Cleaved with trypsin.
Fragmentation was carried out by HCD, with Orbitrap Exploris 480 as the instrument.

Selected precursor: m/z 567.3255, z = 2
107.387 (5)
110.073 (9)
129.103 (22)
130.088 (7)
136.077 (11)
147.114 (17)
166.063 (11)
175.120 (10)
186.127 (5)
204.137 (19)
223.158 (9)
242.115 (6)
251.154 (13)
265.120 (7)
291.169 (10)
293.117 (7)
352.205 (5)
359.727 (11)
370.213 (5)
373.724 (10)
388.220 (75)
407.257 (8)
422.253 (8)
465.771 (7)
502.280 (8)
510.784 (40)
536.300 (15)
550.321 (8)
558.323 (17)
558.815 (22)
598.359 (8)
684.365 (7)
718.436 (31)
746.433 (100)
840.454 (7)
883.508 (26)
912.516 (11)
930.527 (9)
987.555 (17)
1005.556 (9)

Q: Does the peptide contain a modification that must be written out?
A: Nope.

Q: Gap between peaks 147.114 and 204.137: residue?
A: Between the peaks lies a gap of 57.023, matching glycine (G), for which the residue mass is 57.021.

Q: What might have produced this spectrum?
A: IHREPLPSGK [99%]

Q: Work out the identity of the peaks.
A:
- immonium H, 110.073
- y1-H2O, 129.103
- y1-NH3, 130.088
- y1, 147.114
- y2-H2O, 186.127
- y2, 204.137
- a2, 223.158
- internal PSG, 242.115
- b2, 251.154
- y3, 291.169
- y4-H2O, 370.213
- b6²⁺, 373.724
- y4, 388.220
- b3, 407.257
- b7²⁺, 422.253
- b8²⁺, 465.771
- y9-NH3²⁺, 502.280
- y9²⁺, 510.784
- b4, 536.300
- precursor-H2O²⁺, 558.323
- precursor-NH3²⁺, 558.815
- y6, 598.359
- b6, 746.433
- y8, 883.508
- b8-H2O, 912.516
- b8, 930.527
- b9, 987.555